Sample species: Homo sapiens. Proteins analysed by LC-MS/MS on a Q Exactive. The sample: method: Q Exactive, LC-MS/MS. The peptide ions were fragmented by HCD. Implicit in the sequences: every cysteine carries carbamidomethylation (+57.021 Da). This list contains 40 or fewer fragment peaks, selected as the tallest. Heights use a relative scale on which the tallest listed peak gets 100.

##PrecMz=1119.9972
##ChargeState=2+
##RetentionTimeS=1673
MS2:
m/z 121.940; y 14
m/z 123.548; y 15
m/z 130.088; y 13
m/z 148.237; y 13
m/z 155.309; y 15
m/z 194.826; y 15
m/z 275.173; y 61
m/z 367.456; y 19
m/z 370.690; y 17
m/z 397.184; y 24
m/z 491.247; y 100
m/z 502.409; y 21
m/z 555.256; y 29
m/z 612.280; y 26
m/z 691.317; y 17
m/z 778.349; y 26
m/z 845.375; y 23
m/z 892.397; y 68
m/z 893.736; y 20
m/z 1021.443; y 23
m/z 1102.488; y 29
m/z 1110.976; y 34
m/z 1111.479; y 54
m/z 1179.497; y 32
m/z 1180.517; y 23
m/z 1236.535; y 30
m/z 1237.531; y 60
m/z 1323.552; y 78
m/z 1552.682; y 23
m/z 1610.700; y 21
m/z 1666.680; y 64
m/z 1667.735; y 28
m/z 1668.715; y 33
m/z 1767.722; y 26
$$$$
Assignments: y3 +GAK (275.173), y5 +SE (491.247), y7 +AE (691.317), y8 +S (778.349), y10 +GG (892.397), y11 +E (1021.443), y13 +GT (1179.497), y14 +G (1236.535), y15 +S (1323.552), y18 +GTA (1552.682), b12 (845.375), y1-NH3 (130.088), b6-H2O (397.184), b8-H2O (555.256), b9-H2O (612.280), precursor-H2O^2 (1110.976), precursor-NH3^2 (1111.479)
Sequences that fit:
- AAGSGAGTGGGTASGGTEGGSAESEGAK | 90%
Bond coverage: 11 of 27 | Measured neutral mass: 2237.980 Da | Order not fixed by the main ion series: A1-G10, G11-T12, G16-T17, A22-E23, S24-E25, G26-K28